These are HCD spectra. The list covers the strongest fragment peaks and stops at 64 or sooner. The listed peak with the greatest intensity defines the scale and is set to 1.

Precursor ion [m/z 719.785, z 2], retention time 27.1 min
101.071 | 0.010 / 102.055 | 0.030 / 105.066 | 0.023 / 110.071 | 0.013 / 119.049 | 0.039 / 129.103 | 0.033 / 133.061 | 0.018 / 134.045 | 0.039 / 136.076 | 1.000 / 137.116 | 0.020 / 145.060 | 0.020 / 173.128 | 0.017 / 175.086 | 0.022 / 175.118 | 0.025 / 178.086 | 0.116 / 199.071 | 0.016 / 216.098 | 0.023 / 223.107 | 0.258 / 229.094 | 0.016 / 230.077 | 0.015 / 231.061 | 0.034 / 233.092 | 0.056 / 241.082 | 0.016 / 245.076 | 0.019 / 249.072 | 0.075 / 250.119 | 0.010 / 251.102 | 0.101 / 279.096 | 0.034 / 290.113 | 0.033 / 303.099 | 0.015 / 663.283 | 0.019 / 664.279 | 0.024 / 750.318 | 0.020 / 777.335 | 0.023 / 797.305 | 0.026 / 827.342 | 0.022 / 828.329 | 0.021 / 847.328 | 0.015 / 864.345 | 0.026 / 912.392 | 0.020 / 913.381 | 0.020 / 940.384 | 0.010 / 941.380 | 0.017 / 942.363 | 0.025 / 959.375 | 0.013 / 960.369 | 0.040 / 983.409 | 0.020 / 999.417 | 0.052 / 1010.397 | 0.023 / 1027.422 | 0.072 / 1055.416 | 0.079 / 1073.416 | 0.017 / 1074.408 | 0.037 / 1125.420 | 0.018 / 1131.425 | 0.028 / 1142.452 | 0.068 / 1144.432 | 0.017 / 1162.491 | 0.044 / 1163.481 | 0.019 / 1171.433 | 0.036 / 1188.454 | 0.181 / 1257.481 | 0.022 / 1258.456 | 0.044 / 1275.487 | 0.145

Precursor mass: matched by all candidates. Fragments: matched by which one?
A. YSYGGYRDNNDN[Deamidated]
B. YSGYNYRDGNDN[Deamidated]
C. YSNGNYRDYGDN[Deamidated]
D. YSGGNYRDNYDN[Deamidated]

D (YSGGNYRDNYDN[Deamidated]).

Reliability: secure
Explained peaks:
134.045	y1
136.076	Imm-Y
145.060	int(SG)
223.107	a2
229.094	int(GGN)
230.077	int(DN)
231.061	y2-H2O
233.092	b2-H2O
249.072	y2
251.102	b2
279.096	int(YD)
290.113	b3-H2O
797.305	y6
913.381	b8
942.363	y7-H2O
960.369	y7
1010.397	b9-NH3
1027.422	b9
1074.408	y8
1131.425	y9
1171.433	y10-NH3
1188.454	y10
1257.481	y11-H2O
1258.456	y11-NH3
1275.487	y11